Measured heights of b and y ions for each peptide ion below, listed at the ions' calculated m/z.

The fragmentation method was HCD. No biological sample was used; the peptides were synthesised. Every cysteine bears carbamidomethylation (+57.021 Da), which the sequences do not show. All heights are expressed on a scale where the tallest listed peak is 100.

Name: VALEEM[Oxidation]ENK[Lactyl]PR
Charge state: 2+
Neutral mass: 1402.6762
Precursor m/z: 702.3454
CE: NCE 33
n;mz;Abund;ion
1;171.113;100;b2
2;272.172;64;y2
3;991.451;48;y7
4;1120.494;41;y8
5;715.373;34;y5
6;862.409;31;y6
7;586.331;24;y4
8;472.288;22;y3
9;175.119;18;y1
10;1233.578;17;y9
11;284.197;15;b3
12;1304.615;7;y10
13;413.239;5;b4
14;431.708;4;y6²⁺
15;617.293;3;y9²⁺

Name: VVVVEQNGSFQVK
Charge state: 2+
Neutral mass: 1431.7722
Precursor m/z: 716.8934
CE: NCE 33
n;mz;Abund;ion
1;199.144;100;b2
2;147.113;74;y1
3;1036.506;39;y9
4;298.213;38;b3
5;1135.574;37;y10
6;779.405;32;y7
7;1234.643;31;y11
8;374.240;22;y3
9;521.308;15;y4
10;665.362;12;y6
11;246.181;11;y2

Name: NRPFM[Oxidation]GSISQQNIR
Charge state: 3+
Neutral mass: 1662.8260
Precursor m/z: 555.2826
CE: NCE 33
n;mz;Abund;ion
1;745.395;100;y6
2;530.305;32;y4
3;658.363;28;y5
4;806.361;27;b7
5;515.273;27;b4
6;858.479;24;y7
7;175.119;21;y1
8;271.151;17;b2
9;1002.533;14;y9
10;402.246;13;y3
11;331.658;12;b5²⁺
12;719.329;12;b6
13;662.308;10;b5
14;403.684;9;b7²⁺
15;919.445;7;b8
16;288.203;5;y2
17;360.168;5;b6²⁺
18;945.511;4;y8
19;503.742;3;b9²⁺
20;1006.477;3;b9
21;373.201;3;y6²⁺
22;258.140;2;b4²⁺
23;329.685;2;y5²⁺
24;460.226;1;b8²⁺
25;775.399;1;y13²⁺
26;1134.536;1;b10
27;429.743;1;y7²⁺

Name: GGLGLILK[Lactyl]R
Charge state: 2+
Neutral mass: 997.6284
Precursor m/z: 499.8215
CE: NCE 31
n;mz;Abund;ion
1;771.509;100;y6
2;601.403;97;y4
3;488.319;80;y3
4;285.156;40;b4
5;175.119;39;y1
6;714.487;35;y5
7;375.235;24;y2
8;228.134;17;b3
9;398.240;17;b5
10;301.205;7;y4²⁺
11;511.324;4;b6
12;115.050;3;b2
13;824.524;2;b8
14;386.258;1;y6²⁺
15;357.747;1;y5²⁺
16;884.593;1;y7
17;624.408;1;b7
18;442.800;1;y7²⁺

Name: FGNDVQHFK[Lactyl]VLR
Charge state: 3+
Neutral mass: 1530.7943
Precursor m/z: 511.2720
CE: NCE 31
n;mz;Abund;ion
1;692.870;100;y11²⁺
2;436.261;46;y6²⁺
3;871.515;46;y6
4;734.456;45;y5
5;205.097;35;b2
6;175.119;34;y1
7;664.359;28;y10²⁺
8;999.573;27;y7
9;587.388;23;y4
10;607.338;20;y9²⁺
11;549.825;19;y8²⁺
12;387.271;15;y3
13;288.203;12;y2
14;500.290;8;y7²⁺
15;434.167;6;b4
16;1098.642;4;y8
17;319.140;3;b3
18;798.353;2;b7
19;367.732;2;y5²⁺
20;679.349;1;b11²⁺
21;294.197;1;y4²⁺
22;945.421;1;b8
23;661.294;1;b6
24;1213.669;1;y9
25;533.235;1;b5

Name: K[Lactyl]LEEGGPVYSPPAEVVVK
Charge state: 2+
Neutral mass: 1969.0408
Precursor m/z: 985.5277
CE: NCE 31
n;mz;Abund;ion
1;838.503;100;y8
2;314.207;57;b2
3;925.535;48;y9
4;443.250;47;b3
5;1284.720;36;y12
6;1088.599;35;y10
7;246.181;27;y2
8;1398.763;26;y14
9;147.113;23;y1
10;1341.741;22;y13
11;572.293;18;b4
12;444.318;16;y4
13;686.336;15;b6
14;1527.805;11;y15
15;1045.520;11;b9
16;629.314;8;b5
17;345.250;8;y3
18;741.451;7;y7
19;1656.848;3;y16
20;1132.552;2;b10
21;882.457;2;b8
22;1397.695;2;b13
23;763.872;2;b14²⁺
24;1625.806;1;b15
25;1187.667;1;y11
26;783.388;1;b7

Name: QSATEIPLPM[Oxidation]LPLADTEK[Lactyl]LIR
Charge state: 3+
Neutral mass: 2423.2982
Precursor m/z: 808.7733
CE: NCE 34
n;mz;Abund;ion
1;1227.694;100;y10
2;175.119;31;y1
3;1017.557;26;y8
4;831.493;18;y6
5;946.520;18;y7
6;630.309;16;b6
7;1340.778;12;y11
8;840.446;10;b8
9;614.351;10;y10²⁺
10;727.362;9;b7
11;288.203;7;y2
12;1130.642;6;y9
13;517.225;6;b5
14;601.403;6;y4
15;216.098;6;b2
16;744.411;5;y12²⁺
17;792.937;5;y13²⁺
18;1584.867;4;y13
19;287.135;4;b3

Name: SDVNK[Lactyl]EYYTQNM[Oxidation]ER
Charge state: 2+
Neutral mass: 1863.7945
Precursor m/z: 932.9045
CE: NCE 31
n;mz;Abund;ion
1;175.119;100;y1
2;794.346;52;y6
3;957.409;50;y7
4;1120.473;50;y8
5;616.294;40;b5
6;1249.515;39;y9
7;693.298;30;y5
8;565.240;23;y4
9;416.178;22;b4
10;302.135;18;b3
11;203.066;14;b2
12;451.197;13;y3
13;1563.674;7;y11
14;1449.631;7;y10
15;725.319;6;y10²⁺
16;908.400;5;b7
17;745.336;5;b6
18;479.208;3;y7²⁺
19;1071.463;3;b8
20;782.341;3;y11²⁺
21;536.235;2;b8²⁺
22;304.162;1;y2

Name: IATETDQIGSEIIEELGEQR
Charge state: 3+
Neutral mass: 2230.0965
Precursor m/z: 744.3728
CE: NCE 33
n;mz;Abund;ion
1;860.411;100;y7
2;489.242;99;y4
3;973.495;62;y8
4;731.368;53;y6
5;602.326;39;y5
6;303.178;36;y2
7;759.352;26;b7
8;175.119;23;y1
9;1145.532;20;b11
10;872.436;17;b8
11;432.220;15;y3
12;185.128;14;b2
13;1086.579;11;y9
14;1359.675;10;y12
15;1258.616;9;b12
16;929.457;8;b9
17;1016.490;4;b10
18;286.176;4;b3
19;1302.654;4;y11
20;516.266;3;b5
21;415.219;3;b4

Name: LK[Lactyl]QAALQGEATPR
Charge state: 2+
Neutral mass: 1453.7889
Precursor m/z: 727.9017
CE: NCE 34
n;mz;Abund;ion
1;175.119;100;y1
2;314.207;89;b2
3;1013.537;56;y10
4;1141.596;52;y11
5;871.463;47;y8
6;942.500;42;y9
7;630.321;39;y6
8;272.172;36;y2
9;758.379;20;y7
10;573.299;20;y5

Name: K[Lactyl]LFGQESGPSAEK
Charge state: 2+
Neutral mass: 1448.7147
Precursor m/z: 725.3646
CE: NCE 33
n;mz;Abund;ion
1;1136.522;100;y11
2;989.453;56;y10
3;314.207;42;b2
4;675.331;38;y7
5;461.276;31;b3
6;1249.606;31;y12
7;531.277;29;y5
8;588.299;26;y6
9;147.113;24;y1
10;804.373;23;y8
11;932.432;10;y9
12;276.155;10;y2
13;347.193;6;y3

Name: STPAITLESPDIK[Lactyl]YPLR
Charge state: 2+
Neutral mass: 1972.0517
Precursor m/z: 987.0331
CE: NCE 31
n;mz;Abund;ion
1;1289.674;100;y10
2;175.119;90;y1
3;1503.805;79;y12
4;357.177;61;b4
5;1073.599;60;y8
6;385.256;53;y3
7;1160.631;52;y9
8;1402.758;40;y11
9;189.087;34;b2
10;861.519;32;y6
11;286.140;24;b3
12;548.319;23;y4
13;843.435;19;b15²⁺
14;748.435;18;y5
15;892.993;16;y15²⁺
16;571.309;15;b6
17;943.517;13;y16²⁺
18;1616.889;13;y13
19;537.303;11;y8²⁺
20;645.340;10;y10²⁺
21;684.393;9;b7
22;976.546;9;y7
23;1687.927;8;y14
24;997.520;6;b10
25;752.406;6;y12²⁺
26;288.203;5;y2

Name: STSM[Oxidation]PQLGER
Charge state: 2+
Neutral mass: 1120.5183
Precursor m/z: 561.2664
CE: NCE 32
n;mz;Abund;ion
1;699.378;100;y6
2;189.087;15;b2
3;350.193;14;y6²⁺
4;361.183;13;y3
5;933.446;12;y8
6;175.119;12;y1
7;474.267;9;y4
8;846.414;7;y7
9;602.326;6;y5
10;276.119;6;b3
11;304.162;4;y2
12;467.227;4;y8²⁺
13;423.711;4;y7²⁺
14;423.154;3;b4
15;520.207;1;b5
16;648.266;1;b6
17;1034.494;1;y9

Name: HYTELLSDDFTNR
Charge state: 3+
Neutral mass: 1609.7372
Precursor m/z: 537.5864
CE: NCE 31
n;mz;Abund;ion
1;644.304;100;b5
2;854.364;92;y7
3;175.119;81;y1
4;531.220;72;b4
5;390.210;62;y3
6;652.305;59;y5
7;767.332;43;y6
8;301.130;38;b2
9;757.388;24;b6
10;289.162;19;y2
11;967.448;12;y8
12;1074.474;12;b9
13;269.143;10;y4²⁺
14;384.170;8;y6²⁺
15;402.177;6;b3
16;422.714;5;b7²⁺
17;379.198;5;b6²⁺
18;844.420;2;b7
19;322.656;2;b5²⁺
20;195.608;1;y3²⁺
21;611.275;1;b10²⁺
22;484.228;1;y8²⁺
23;427.686;1;y7²⁺
24;737.346;1;y12²⁺
25;959.447;1;b8